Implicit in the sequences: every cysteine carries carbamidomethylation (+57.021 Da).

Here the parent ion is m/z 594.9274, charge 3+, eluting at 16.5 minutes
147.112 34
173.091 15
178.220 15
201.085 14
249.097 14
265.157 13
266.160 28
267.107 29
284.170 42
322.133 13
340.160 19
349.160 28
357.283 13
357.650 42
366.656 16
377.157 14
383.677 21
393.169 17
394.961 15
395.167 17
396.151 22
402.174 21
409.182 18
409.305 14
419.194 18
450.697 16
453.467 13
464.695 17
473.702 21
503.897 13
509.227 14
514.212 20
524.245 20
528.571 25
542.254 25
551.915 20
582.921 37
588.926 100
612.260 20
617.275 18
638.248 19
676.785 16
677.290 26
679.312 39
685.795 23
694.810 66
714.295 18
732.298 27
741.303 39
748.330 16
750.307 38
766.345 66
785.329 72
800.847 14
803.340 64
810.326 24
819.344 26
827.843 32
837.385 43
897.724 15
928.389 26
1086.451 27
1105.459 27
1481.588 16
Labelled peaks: {"y1": 147.112, "y2": 284.170, "y4": 542.254, "y5": 679.312, "y5(2+)": 340.160, "y6": 766.345, "y6(2+)": 383.677, "y7": 837.385, "y7(2+)": 419.194, "y12(2+)": 694.810, "y13(3+)": 509.227, "y15(3+)": 551.915, "b2": 201.085, "b4": 395.167, "b7": 732.298, "b7(2+)": 366.656, "b8": 803.340, "b8(2+)": 402.174, "b9(2+)": 473.702, "b14(2+)": 750.307, "y2-H2O": 266.160, "y4-H2O": 524.245, "y6-H2O": 748.330, "y11-H2O(2+)": 617.275, "b4-H2O": 377.157, "b5-H2O": 514.212, "b6-H2O(2+)": 322.133, "b7-H2O": 714.295, "b7-H2O(2+)": 357.650, "b8-H2O": 785.329, "b8-H2O(2+)": 393.169, "b9-H2O": 928.389, "b9-H2O(2+)": 464.695, "b11-H2O": 1086.451, "b12-H2O(2+)": 612.260, "b13-H2O(2+)": 676.785, "b14-H2O": 1481.588, "b14-H2O(2+)": 741.303, "a2": 173.091, "precursor-H2O(3+)": 588.926, "internal HE-H2O": 249.097, "internal HE": 267.107, "internal HEE": 396.151, "internal HEAA": 409.182, "b13-H2O(2+) iso1": 677.290}
Best candidate: EAGHHEAAE[Methyl]ASHEEHK, fairly confident, 90%
Formula: C73H107N25O28 | Calculated monoisotopic mass: 1781.7717 Da | Mass error: -6.4 ppm | Cleavages seen: 12 of 15 | Protein: Quinol:cytochrome C oxidoreductase (Fjoh_1639, A5FJE2) | Position in protein: 63-78 | Protein's organism: Flavobacterium johnsoniae | Observed mass: 1781.760 Da | Order not shown by the fragments: H5-A7

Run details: Derived from Flavobacterium johnsoniae UW101. Sample conditions: strain: UW101; material: soluble fraction; extract: SDS-PAGE gel bands, trypsin digest. Digestion of the proteins employed trypsin. The data come from Orbitrap Fusion Lumos.